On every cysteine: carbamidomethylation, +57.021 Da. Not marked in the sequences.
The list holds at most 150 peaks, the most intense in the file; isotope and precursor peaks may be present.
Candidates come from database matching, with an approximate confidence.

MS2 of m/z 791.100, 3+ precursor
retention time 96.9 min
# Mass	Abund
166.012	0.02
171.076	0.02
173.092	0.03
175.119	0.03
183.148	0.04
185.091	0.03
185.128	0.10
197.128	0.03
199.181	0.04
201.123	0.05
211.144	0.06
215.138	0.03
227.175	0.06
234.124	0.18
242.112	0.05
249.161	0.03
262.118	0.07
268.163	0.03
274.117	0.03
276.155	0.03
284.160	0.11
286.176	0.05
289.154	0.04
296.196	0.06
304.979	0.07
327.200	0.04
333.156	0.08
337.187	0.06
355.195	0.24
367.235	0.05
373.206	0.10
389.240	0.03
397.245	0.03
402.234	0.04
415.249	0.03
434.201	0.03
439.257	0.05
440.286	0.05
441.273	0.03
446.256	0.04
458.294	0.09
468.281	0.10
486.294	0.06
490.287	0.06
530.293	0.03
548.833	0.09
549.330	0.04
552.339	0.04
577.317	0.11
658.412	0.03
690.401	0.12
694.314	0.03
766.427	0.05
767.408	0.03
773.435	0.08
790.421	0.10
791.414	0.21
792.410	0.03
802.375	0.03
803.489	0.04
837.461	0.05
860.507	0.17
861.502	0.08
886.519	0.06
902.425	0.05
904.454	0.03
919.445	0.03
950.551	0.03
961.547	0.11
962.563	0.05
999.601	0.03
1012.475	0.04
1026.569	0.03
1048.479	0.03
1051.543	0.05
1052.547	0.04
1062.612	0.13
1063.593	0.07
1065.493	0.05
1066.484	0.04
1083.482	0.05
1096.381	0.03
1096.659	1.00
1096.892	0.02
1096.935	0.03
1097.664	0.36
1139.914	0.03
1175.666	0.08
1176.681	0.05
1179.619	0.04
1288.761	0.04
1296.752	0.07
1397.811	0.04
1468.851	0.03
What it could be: {"NFATNTLGTYLLTTGLISTLEK": "50%", "NFATNTLGTYILTTGLISTLEK": "50%"}
Interpreted peaks, assuming the first:
234.124 → a_2
262.118 → b_2
276.155 → y_2
333.156 → b_3
337.187 → y_6-NH3²⁺
373.206 → internal TLGT
389.240 → y_3
434.201 → b_4
490.287 → y_4
577.317 → y_5
690.401 → y_6
802.375 → b_8-NH3
803.489 → y_7
860.507 → y_8
902.425 → b_9-H2O
961.547 → y_9
1062.612 → y_10
1065.493 → b_10-H2O
1175.666 → y_11
1288.761 → y_12

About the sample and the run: Peptides were produced with trypsin as the protease. Spectra were recorded on Q Exactive HF-X using HCD fragmentation.